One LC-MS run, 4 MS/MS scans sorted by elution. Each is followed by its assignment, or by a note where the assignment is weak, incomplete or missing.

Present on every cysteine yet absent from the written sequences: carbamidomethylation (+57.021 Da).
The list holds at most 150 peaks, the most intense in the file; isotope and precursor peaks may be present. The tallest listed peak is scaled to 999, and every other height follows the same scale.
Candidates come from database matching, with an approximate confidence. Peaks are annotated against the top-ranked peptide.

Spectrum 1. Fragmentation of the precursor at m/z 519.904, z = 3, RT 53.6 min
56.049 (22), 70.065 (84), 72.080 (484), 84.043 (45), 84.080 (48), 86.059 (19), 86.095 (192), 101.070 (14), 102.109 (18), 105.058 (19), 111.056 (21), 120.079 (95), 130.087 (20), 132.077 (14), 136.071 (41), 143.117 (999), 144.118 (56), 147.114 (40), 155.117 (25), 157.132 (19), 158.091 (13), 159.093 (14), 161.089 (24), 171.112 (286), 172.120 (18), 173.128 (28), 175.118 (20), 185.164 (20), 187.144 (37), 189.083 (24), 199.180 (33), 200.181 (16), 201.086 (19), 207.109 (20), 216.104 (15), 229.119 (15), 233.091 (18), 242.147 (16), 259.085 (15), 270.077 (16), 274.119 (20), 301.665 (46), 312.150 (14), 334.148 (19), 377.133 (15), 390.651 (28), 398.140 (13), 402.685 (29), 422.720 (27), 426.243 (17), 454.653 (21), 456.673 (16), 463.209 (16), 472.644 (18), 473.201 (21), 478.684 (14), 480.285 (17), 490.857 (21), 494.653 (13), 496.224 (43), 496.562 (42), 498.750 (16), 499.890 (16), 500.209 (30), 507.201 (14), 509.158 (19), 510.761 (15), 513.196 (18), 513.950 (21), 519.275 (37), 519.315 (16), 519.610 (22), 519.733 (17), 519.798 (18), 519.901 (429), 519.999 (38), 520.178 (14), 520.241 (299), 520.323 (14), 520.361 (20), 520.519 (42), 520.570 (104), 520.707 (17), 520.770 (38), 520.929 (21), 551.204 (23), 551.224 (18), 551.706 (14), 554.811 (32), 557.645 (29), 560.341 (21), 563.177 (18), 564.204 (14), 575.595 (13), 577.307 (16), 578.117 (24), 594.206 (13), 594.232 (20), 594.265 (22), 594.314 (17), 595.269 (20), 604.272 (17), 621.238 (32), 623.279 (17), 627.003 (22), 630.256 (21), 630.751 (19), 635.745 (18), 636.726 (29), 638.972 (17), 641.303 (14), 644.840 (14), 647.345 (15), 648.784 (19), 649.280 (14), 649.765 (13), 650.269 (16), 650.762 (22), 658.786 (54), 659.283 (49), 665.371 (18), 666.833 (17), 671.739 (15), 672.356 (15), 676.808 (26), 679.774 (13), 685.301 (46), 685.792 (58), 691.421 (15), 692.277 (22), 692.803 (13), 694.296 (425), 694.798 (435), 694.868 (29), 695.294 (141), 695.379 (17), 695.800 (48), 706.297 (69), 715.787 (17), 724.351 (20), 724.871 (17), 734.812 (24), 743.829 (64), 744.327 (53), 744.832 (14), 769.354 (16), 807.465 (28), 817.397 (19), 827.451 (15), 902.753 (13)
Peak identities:
147.114 → y1 +K
187.144 → y3^2 +IL
647.345 → y5 +CN
473.201 → y7^2 +E[+37.9469]M
594.265 → y9^2 +IE
658.786 → y10^2 +E
694.296 → y11^2 +A
743.829 → y12^2 +V
496.224 → y12^3
171.112 → b2 +AV
242.147 → b3 +A
130.087 → y1-17
649.765 → y10-18^2
650.269 → y10-17^2
685.301 → y11-18^2
685.792 → y11-17^2
734.812 → y12-18^2
143.117 → a2
519.901 → precursor^3
201.086 → internal AE
72.080 → V immonium
84.043 → E-18 immonium
84.080 → K-17 immonium
86.095 → L/I immonium
496.562 → y12^3 iso1
659.283 → y10^2 iso1
694.798 → y11^2 iso1
695.294 → y11^2 iso2
695.800 → y11^2 iso3
744.327 → y12^2 iso1
744.832 → y12^2 iso2
Peptide matches: {"AVAEIEEMCNILK with a calcium ion in place of two protons (+37.947 Da); the site is not settled": "85%", "another sequence or form": "15%"}

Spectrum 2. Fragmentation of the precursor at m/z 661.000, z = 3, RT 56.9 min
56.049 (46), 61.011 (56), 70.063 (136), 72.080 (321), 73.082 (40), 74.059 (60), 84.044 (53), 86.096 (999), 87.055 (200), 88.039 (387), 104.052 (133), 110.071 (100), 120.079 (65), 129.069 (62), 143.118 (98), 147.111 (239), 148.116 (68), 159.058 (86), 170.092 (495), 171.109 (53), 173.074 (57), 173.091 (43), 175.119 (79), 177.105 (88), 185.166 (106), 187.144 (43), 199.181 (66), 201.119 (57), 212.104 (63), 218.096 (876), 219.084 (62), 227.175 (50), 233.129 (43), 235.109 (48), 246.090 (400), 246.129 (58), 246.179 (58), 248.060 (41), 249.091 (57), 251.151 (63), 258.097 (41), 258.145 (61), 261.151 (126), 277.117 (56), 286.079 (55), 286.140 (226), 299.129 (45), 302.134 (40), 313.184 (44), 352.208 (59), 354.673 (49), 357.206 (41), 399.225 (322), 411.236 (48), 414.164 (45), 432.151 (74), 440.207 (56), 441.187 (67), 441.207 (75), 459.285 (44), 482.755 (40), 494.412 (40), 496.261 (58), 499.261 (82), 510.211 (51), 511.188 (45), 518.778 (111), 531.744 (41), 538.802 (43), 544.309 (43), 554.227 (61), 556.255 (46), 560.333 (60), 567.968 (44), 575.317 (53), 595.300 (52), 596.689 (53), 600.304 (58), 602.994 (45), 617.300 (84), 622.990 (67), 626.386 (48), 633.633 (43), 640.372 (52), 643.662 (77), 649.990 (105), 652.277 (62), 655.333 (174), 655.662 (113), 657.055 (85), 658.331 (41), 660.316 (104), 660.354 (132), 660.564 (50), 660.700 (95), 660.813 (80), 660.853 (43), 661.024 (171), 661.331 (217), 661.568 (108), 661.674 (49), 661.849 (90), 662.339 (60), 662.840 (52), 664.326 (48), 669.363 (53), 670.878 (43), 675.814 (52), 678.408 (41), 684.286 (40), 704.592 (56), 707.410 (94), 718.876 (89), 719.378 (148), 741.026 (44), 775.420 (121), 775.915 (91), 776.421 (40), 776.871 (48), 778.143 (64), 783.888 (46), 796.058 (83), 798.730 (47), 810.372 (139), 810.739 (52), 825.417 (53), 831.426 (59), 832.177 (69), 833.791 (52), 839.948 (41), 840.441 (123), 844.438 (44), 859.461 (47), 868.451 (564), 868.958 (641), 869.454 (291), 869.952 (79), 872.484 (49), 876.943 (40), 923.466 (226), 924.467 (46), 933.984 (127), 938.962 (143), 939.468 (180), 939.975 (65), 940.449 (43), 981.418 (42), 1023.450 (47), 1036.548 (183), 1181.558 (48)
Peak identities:
147.111 → y1 +K
74.059 → y1^2
246.179 → y2 +V
459.285 → y4 +NV
560.333 → y5 +T
707.410 → y6 +F
1181.558 → y11
718.876 → y13^2 +LK[+14.0157]
775.420 → y14^2 +I
839.948 → y15^2 +E
868.451 → y16^2 +G
933.984 → y17^2 +M
246.090 → b2 +NM
432.151 → b4 +GE
658.331 → b6 +IL
831.426 → y15-17^2
859.461 → y16-18^2
286.079 → b3-17
810.372 → b15-17^2
87.055 → a1
218.096 → a2
655.333 → precursor-17^3
199.181 → internal IL-28
227.175 → internal IL
313.184 → internal NVV
72.080 → V immonium
84.044 → E-18 immonium
86.096 → L/I immonium
88.039 → D immonium
104.052 → M immonium
120.079 → F immonium
73.082 → V immonium iso1
148.116 → y1 iso1
655.662 → precursor-17^3 iso1
719.378 → y13^2 iso1
775.915 → y14^2 iso1
776.421 → y14^2 iso2
868.958 → y16^2 iso1
869.454 → y16^2 iso2
869.952 → y16^2 iso3
Peptide matches: {"NMGEILK[+14.0157]AAGCDFTNVVK": "75%", "another sequence or form": "25%"}

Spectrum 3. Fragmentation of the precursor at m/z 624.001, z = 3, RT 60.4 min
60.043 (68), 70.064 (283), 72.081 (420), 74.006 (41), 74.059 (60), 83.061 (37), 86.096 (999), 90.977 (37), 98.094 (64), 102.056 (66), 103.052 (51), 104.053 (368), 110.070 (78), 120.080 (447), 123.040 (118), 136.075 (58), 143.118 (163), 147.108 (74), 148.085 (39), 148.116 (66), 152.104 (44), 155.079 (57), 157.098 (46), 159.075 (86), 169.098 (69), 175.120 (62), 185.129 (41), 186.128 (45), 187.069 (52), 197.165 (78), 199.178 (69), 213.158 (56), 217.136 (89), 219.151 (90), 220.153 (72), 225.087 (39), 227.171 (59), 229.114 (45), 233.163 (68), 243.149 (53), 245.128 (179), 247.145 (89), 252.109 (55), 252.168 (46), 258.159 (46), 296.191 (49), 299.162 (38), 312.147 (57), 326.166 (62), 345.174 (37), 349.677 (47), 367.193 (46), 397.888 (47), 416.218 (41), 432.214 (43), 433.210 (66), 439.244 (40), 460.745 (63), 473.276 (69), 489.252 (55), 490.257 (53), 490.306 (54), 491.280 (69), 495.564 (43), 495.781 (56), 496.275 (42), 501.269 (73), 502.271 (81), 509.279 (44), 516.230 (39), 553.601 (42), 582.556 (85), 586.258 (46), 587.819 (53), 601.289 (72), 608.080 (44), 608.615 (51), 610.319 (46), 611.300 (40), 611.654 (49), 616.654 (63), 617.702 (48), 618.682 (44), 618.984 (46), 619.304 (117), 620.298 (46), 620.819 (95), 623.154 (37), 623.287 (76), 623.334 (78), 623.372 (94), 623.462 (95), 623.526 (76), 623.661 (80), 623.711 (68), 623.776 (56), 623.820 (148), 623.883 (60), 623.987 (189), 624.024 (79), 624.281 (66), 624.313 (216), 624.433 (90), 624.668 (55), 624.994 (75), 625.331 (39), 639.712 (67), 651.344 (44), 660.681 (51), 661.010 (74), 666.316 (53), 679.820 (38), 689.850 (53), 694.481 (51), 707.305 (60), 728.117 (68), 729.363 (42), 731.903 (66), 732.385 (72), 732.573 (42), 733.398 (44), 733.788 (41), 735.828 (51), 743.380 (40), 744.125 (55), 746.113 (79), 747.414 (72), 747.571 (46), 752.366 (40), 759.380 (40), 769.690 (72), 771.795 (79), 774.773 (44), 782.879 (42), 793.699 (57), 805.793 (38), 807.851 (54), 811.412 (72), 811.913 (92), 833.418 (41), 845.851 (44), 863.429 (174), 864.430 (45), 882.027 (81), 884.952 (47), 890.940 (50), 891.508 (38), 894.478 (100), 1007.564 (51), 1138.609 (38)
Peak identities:
74.059 → y1^2 +K
619.304 → y5
732.385 → y6 +I
863.429 → y7 +M
432.214 → y7^2
501.269 → b4
747.414 → b6 +FV
894.478 → b7 +F
1007.564 → b8 +L
1138.609 → b9 +M
811.913 → b13^2
345.174 → y3-17
601.289 → y5-18
495.781 → b8-17^2
70.064 → P immonium
72.081 → V immonium
86.096 → L/I immonium
102.056 → E immonium
104.053 → M immonium
120.080 → F immonium
864.430 → y7 iso1
Peptide matches: {"FNK[+14.0157]PFVFLMIEQNTK": "40%", "another sequence or form": "60%"}

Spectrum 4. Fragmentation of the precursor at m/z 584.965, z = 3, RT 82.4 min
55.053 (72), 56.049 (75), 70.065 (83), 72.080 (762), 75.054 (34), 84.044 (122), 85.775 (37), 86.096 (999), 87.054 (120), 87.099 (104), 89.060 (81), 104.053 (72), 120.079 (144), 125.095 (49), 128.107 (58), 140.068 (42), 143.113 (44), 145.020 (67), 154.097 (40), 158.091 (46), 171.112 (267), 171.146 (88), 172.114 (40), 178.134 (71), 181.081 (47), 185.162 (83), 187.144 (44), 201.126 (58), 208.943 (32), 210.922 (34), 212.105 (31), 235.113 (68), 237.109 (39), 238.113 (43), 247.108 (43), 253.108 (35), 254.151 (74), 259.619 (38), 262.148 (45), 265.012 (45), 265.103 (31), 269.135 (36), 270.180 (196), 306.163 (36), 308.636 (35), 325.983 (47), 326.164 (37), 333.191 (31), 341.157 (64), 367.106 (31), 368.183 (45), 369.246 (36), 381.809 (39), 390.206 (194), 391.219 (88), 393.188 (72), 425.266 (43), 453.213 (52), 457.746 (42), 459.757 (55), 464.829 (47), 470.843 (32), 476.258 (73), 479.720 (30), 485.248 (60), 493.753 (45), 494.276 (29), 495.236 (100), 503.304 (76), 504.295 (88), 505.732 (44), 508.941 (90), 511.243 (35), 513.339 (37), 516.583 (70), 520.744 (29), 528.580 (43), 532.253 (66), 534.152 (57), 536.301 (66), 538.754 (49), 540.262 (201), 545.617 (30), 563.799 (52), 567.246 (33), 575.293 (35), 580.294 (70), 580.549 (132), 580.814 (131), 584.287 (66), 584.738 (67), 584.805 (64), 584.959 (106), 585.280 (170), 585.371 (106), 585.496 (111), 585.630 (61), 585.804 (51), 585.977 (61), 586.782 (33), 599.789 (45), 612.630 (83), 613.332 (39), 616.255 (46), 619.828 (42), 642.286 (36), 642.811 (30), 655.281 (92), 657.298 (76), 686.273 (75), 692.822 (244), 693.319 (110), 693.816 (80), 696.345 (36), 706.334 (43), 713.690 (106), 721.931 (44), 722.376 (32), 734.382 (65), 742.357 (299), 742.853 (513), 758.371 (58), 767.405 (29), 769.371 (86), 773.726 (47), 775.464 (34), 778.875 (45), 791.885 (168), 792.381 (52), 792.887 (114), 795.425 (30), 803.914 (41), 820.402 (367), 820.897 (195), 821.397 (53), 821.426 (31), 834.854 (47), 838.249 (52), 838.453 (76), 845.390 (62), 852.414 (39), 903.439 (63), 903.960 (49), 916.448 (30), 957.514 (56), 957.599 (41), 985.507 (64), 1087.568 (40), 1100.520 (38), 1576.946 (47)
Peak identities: -
Peptide matches: unidentified

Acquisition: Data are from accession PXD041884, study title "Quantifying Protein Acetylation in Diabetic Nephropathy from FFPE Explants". The sample was obtained from Homo sapiens. The study tests whether lysine acetylation and protein abundance differ in formalin-fixed paraffin-embedded kidney explant tissue from patients with diabetic kidney disease (n=5) compared with non-diabetic donors (n=7). Total proteome and acetyl-lysine immunoprecipitated peptides were profiled. The deposited runs are group-pooled samples acquired in MS/MS mode to build the peptide identification library. Experimental condition: material: kidney explant tissue (formalin-fixed paraffin-embedded); clinical group: non-diabetic control. Proteins were proteolysed with trypsin. MS/MS on 6550 iFunnel Q-TOF LC/MS, fragmentation by CID.